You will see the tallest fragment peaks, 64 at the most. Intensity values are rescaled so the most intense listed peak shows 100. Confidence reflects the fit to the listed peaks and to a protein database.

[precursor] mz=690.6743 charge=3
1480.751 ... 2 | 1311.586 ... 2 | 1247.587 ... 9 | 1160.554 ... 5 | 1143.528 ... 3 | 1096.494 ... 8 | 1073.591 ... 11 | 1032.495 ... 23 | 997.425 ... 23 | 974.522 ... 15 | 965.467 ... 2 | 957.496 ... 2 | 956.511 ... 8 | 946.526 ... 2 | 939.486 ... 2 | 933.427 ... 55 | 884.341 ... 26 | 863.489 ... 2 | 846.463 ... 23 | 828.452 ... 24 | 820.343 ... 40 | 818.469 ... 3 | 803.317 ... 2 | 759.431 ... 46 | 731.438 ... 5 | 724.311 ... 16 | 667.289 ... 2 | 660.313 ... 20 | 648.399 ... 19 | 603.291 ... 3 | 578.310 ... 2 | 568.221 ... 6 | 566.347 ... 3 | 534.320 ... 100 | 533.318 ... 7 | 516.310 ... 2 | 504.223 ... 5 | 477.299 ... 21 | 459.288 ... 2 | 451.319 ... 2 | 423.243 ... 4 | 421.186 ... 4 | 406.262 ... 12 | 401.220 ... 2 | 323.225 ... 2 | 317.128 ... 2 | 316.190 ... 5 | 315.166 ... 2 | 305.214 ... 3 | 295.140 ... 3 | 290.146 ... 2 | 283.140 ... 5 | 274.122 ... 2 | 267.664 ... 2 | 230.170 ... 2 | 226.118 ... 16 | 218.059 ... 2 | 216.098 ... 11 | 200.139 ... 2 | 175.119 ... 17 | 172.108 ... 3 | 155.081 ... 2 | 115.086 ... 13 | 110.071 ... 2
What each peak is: 175.12 is y1 +R, 290.15 is y2 +D, 421.19 is y3 +M, 568.22 is y4 +M[Oxidation], 667.29 is y5 +V, 724.31 is y6 +G, 884.34 is y7 +C[Carbamidomethyl], 997.43 is y8 +L, 1096.49 is y9 +V, 1311.59 is y11 +SQ, 406.26 is b1 +[TMTpro]-T, 477.30 is b2 +A, 534.32 is b3 +G, 759.43 is b5 +PQ, 846.46 is b6 +S, 974.52 is b7 +Q, 1073.59 is b8 +V, 504.22 is y4-CH4SO, 603.29 is y5-CH4SO, 660.31 is y6-CH4SO, 820.34 is y7-CH4SO, 933.43 is y8-CH4SO, 1032.50 is y9-CH4SO, 1160.55 is y10-CH4SO, 1247.59 is y11-CH4SO, 459.29 is b2-H2O, 516.31 is b3-H2O, 828.45 is b6-H2O, 956.51 is b7-H2O, 957.50 is b7-NH3, 731.44 is a5, 818.47 is a6, 946.53 is a7, 155.08 is GP internal, 216.10 is QS internal, 218.06 is C[Carbamidomethyl]G internal, 226.12 is PQ internal, 274.12 is LC[Carbamidomethyl] internal, 283.14 is GPQ internal, 315.17 is SQV internal, 317.13 is C[Carbamidomethyl]GV internal, 305.21 is tag ion
ID: [TMTpro]-TAGPQSQVLC[Carbamidomethyl]GVM[Oxidation]MDR
Est. probability: 0.95
Alternative assignments: [TMTpro]-TAGPQSQVLC[Carbamidomethyl]GVMM[Oxidation]DR, 0.05
Modified residues: a TMTpro tag on the N-terminus, carbamidomethylation on C10 and oxidation on M13
Calculated monoisotopic mass: 2069.0029 Da
Error: -0.9 ppm
Share of listed intensity explained: 87%
Bonds covered: 14 of 15
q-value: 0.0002
Species: Rattus norvegicus
Neutral mass: 2069.001 Da

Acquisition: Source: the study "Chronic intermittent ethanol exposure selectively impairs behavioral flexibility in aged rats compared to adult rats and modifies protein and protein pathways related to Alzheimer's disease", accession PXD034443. Sample from Rattus norvegicus. Conditions of this sample: material: hippocampus; time: aged (70 weeks old at start); tmt mix: ethanol gavage and water gavage rats; fraction: 22. Digest: trypsin. Which instrument? Q Exactive HF.